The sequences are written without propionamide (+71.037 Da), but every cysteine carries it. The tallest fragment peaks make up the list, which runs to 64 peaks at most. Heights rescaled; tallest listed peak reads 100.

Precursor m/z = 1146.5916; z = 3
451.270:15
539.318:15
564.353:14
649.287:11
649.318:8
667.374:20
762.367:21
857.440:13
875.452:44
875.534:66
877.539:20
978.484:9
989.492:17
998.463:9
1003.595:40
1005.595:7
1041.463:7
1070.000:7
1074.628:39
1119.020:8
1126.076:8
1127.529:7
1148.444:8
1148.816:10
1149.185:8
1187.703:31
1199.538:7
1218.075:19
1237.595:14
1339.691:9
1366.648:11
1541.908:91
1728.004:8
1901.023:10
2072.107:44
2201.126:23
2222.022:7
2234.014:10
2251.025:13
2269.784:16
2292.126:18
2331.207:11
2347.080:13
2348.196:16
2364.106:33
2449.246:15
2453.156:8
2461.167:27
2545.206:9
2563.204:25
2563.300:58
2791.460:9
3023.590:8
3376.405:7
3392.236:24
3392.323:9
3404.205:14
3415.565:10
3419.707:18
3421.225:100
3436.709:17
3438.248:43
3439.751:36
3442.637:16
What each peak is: 451.270 is y3, 539.318 is int PSGILA, 564.353 is y4, 649.287 is b6, 762.367 is b7, 857.440 is b8-H2O, 875.452 is b8, 875.534 is y7, 989.492 is b9, 1003.595 is y8, 1074.628 is y9, 1187.703 is y10, 1237.595 is b11, 1366.648 is b12, 1541.908 is y14, 1901.023 is y17, 2072.107 is y20, 2201.126 is y21, 2234.014 is b22-NH3, 2251.025 is b22, 2331.207 is y22-NH3, 2347.080 is b23-NH3, 2348.196 is y22, 2364.106 is b23, 2449.246 is y23, 2545.206 is b25-H2O, 2563.204 is b25, 2563.300 is y24, 3023.590 is y28
Interpretation: EEGVSFLINTFEGGGCGQPSGILAQPTLLYLR, probability 99%
Calculated monoisotopic mass: 3436.7337 Da | Error: +5.6 ppm | Share of listed intensity explained: 57% | Backbone bonds with an ion: 16 of 31 | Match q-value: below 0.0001 | From protein: DNA-dependent protein kinase catalytic subunit (PRKDC, P78527) | Location: 1214-1245 | Protein's organism: Homo sapiens | Residues whose order the peaks leave open: E1-V4, S5-F6, C16-Q18, P19-I22, P26-L28, Y30-R32

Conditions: Species of origin: Homo sapiens. Sample details: material: cerebral cortex; clinical group: chronic traumatic encephalopathy; extract: sarkosyl-insoluble fraction. The protease used was trypsin. The instrument in this experiment was timsTOF Pro.